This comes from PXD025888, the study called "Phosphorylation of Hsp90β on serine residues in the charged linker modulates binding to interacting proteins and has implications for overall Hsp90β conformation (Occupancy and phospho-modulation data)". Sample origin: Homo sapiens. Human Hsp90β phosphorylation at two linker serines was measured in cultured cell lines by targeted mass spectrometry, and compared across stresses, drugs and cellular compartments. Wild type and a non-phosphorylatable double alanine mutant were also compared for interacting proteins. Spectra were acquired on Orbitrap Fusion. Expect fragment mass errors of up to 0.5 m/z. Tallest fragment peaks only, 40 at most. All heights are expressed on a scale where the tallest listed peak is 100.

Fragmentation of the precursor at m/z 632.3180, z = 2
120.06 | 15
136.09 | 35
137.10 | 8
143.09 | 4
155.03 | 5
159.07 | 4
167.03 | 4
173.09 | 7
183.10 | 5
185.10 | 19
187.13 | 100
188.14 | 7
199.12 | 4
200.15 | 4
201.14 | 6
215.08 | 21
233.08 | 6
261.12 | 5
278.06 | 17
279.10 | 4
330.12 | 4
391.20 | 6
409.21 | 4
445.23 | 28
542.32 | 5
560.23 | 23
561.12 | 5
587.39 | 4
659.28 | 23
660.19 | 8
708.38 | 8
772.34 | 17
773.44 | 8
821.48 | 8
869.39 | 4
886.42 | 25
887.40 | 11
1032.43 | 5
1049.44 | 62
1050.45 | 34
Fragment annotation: 187.13 a2, 1049.44 y8, 136.09 Imm-Y, 1050.45 y8 iso1, 445.23 y3, 886.42 y7, 659.28 y5, 560.23 y4, 215.08 b2, 185.10 y1, 772.34 y6, 887.40 y7 iso1, 660.19 y5 iso1, 773.44 y6 iso1, 542.32 y4-H2O, 561.12 y4 iso1, 1032.43 y8-NH3, 167.03 y1-H2O, 330.12 y5^2, 587.39 b5-H2O, 869.39 y7-NH3
Assignment: TIYNLVDMER(+10)
Match confidence: 0.99
Also possible: none
Monoisotopic mass: 1262.6204 Da | Error: +0.8 ppm | Protein match: Integrator complex subunit 13 (INTS13, Q9NVM9) | Taxon: Homo sapiens | Observed mass: 1262.621 Da